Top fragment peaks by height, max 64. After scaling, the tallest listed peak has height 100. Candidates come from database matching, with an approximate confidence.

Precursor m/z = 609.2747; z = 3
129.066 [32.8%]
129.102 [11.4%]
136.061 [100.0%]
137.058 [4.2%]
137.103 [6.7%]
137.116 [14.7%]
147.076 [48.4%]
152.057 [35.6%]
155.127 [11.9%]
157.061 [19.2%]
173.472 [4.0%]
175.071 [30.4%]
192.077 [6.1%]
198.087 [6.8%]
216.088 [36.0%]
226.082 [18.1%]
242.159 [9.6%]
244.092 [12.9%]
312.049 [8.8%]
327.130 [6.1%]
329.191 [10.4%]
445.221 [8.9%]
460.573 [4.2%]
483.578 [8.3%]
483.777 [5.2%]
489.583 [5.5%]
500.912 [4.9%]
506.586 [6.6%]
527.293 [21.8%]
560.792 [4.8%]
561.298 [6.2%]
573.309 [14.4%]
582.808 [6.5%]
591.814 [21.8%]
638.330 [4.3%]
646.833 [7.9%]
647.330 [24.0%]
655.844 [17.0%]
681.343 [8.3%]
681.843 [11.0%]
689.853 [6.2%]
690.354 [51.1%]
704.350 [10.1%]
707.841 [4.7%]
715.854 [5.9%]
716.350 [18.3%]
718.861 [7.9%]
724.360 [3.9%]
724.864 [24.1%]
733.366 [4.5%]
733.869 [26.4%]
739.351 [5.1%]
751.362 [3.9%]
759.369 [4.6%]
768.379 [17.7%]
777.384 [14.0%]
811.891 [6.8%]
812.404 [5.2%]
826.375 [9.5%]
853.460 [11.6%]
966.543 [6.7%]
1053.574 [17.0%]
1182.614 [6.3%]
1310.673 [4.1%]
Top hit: SSSSS[Phospho]QESLNR[Label:13C(6)15N(4)]PFSSK[Label:13C(6)15N(2)]
Posterior probability: 95%
PTMs: phosphorylation on S5, a heavy SILAC label on R11 and a heavy SILAC label on K16
Mass error: +0.7 ppm
Bond coverage: 10 of 15
Protein match: CLIP-associating protein 2 (CLASP2, O75122)
Location: 323-338
Organism: Homo sapiens
Order not shown by the fragments: S3-S5, N10-R11, P12-F13
What each peak is: y1-H2O 137.116 | a2 147.076 | y1 155.127 | b2-H2O 157.061 | b2 175.071 | y2 242.159 | b3-H2O 244.092 | y3 329.191 | y8²⁺ 483.777 | y9²⁺ 527.293 | y5 573.309 | y10-H2O²⁺ 582.808 | y10²⁺ 591.814 | y11-H2O²⁺ 646.833 | y11-NH3²⁺ 647.330 | y11²⁺ 655.844 | y12-H3PO4²⁺ 690.354 | y13-H3PO4²⁺ 733.869 | y14-H3PO4²⁺ 777.384 | y14²⁺ 826.375 | y7 853.460 | y8 966.543 | y9 1053.574 | y10 1182.614 | y11 1310.673

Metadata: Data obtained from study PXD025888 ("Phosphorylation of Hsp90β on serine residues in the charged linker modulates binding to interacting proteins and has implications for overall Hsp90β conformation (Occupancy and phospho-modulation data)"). The sample material stems from Homo sapiens. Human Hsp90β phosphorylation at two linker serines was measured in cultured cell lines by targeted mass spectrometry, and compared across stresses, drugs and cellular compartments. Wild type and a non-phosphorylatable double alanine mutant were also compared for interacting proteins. MS used: Orbitrap Fusion.